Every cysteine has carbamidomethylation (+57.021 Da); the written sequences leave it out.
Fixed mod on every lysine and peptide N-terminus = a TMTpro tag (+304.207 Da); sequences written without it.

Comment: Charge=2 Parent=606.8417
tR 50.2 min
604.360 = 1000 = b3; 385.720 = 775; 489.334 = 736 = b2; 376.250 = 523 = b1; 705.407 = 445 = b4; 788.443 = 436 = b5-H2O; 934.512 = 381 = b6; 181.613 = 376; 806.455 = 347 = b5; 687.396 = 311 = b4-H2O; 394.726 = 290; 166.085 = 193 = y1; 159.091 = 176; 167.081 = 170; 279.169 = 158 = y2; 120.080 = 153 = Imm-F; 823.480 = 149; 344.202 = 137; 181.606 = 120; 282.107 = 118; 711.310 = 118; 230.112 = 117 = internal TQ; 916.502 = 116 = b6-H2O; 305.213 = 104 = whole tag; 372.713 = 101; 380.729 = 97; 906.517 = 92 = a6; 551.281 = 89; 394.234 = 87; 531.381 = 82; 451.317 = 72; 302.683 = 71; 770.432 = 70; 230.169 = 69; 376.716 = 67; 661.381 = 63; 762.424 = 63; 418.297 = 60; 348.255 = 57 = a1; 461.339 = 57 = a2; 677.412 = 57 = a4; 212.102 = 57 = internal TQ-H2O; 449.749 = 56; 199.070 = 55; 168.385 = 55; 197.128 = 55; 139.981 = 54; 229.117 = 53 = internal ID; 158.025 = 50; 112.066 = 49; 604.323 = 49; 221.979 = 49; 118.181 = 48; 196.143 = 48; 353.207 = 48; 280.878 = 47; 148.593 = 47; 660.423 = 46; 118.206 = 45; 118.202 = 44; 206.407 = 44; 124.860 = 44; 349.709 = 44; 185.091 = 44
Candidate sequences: {"AIDTTQLF": "99%"}
Modified residues: only the fixed ones | Molecular formula: C49[13C]7H90N10[15N]2O17 | Monoisotopic mass: 1211.6722 Da | Precursor error: -2.8 ppm | Intensity explained: 55% | Bond coverage: 7 of 7 | Protein match: Phosphoenolpyruvate carboxykinase [GTP], mitochondrial (PCK2, Q16822) | Residues: 589-596 | Species: Homo sapiens | Cleavage: one end was not made by the enzyme

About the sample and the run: Sample: Homo sapiens. The sample: material: Merkel cell carcinoma cells. Enzymatic digestion was performed using trypsin. Spectra were acquired by HCD fragmentation; the instrument was Orbitrap Eclipse.